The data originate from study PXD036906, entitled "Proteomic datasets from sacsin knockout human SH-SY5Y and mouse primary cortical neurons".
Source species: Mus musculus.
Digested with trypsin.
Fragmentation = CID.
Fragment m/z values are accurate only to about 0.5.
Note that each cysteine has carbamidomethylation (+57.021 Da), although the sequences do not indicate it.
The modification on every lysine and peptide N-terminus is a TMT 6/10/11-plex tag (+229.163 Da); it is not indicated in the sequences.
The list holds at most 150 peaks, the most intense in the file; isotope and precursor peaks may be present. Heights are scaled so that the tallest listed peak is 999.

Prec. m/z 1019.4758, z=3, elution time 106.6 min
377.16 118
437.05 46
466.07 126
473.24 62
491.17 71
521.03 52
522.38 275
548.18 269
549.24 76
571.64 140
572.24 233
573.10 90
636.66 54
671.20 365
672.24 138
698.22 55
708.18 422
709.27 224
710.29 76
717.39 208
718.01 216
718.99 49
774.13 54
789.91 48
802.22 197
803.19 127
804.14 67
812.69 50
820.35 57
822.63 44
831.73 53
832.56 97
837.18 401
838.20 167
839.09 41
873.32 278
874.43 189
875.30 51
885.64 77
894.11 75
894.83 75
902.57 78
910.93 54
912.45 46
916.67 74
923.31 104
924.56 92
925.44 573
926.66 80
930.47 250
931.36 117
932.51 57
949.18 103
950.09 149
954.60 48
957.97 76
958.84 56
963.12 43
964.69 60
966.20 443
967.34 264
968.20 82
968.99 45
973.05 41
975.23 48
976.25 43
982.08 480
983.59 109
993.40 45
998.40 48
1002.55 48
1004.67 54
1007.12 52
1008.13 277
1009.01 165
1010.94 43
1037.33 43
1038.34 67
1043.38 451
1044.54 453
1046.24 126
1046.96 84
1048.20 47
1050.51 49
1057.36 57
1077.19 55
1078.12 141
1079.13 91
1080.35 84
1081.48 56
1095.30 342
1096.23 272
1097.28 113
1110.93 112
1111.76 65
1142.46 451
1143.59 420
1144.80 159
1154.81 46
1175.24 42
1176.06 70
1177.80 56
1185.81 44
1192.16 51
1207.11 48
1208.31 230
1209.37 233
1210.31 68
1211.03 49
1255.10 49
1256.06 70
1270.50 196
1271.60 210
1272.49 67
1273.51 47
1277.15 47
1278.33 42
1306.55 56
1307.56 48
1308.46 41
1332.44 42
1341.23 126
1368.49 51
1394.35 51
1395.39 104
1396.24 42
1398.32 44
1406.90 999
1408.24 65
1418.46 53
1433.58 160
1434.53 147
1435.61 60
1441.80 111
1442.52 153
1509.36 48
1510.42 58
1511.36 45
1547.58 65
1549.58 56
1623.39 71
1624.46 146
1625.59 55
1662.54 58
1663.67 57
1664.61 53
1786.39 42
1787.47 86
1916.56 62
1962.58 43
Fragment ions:
377.16  y3+
491.17  y4+
708.18  y6+
837.18  y7+
966.20  y8+
1095.30  y9+
1208.31  y10+
1394.35  y11+
572.24  b4+
671.20  b5+
802.22  b6+
873.32  b7+
930.47  b8+
1043.38  b9+
522.38  b9++
1142.46  b10+
571.64  b10++
1270.50  b11+
1433.58  b12+
717.39  b12++
1547.58  b13+
831.73  b14++
925.44  b15++
1046.24  b17++
1110.93  b18++
1441.80  b24++
548.18  y5+ or y9++
573.10  b4+ iso1
672.24  b5+ iso1
709.27  y6+ iso1
803.19  b6+ iso1
838.20  y7+ iso1
874.43  b7+ iso1
931.36  b8+ iso1
967.34  y8+ iso1
1096.23  y9+ iso1
1434.53  b12+ iso1
Candidate: GADVVMAGIVQYNDWLEEECGNMAR
Confidence: very high
PTMs: only the fixed ones; Matched intensity: 45%; Bond coverage: 19 of 24; Measured neutral mass: 3055.406 Da; Order not fixed by the main ion series: G1-V4, C20-G21, M23-A24